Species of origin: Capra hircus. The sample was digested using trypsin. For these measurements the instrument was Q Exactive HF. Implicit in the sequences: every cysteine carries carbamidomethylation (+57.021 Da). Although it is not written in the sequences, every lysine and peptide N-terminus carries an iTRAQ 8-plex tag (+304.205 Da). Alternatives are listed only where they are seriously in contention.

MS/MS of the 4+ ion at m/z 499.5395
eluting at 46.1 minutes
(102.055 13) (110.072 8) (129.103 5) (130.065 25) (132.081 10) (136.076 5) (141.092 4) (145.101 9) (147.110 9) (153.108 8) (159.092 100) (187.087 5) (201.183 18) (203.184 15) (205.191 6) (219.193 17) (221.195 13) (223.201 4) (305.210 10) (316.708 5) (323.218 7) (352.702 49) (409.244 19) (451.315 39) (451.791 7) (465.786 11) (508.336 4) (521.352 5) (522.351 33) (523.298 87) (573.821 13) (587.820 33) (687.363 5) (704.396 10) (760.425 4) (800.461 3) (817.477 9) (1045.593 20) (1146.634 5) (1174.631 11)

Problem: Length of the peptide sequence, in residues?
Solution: 11 amino acid residues.

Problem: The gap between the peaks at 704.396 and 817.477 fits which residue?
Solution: The observed gap, 113.081, agrees with the residue mass of leucine or isoleucine (L/I), 113.084.

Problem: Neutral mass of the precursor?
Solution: Taking the proton mass 1.00728 off the m/z and then multiplying by 4 gives 1994.129 Da.

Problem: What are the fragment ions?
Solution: [(102.06, "E immonium"), (159.09, "W immonium"), (305.21, "cleaved tag"), (352.70, "b3++"), (409.24, "b4++"), (451.32, "y1+"), (465.79, "b5++"), (522.35, "y2+"), (523.30, "b6++"), (587.82, "b7++"), (687.36, "b3-NH3+"), (704.40, "b3+"), (800.46, "b4-NH3+"), (817.48, "b4+"), (1045.59, "b6+"), (1146.63, "a7+"), (1174.63, "b7+")]

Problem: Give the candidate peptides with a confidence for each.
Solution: RQDLIDEWIAK 0.99

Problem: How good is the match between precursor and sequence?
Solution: Calculated m/z: 499.5425; error: -6.1 ppm.

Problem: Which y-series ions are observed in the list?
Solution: y1 and y2.

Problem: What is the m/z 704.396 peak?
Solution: The ion b3+ accounts for m/z 704.396: the first 3 residues (RQD), charge 1+.

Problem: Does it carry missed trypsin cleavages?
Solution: Cleavage did not occur after R1; the total is 1.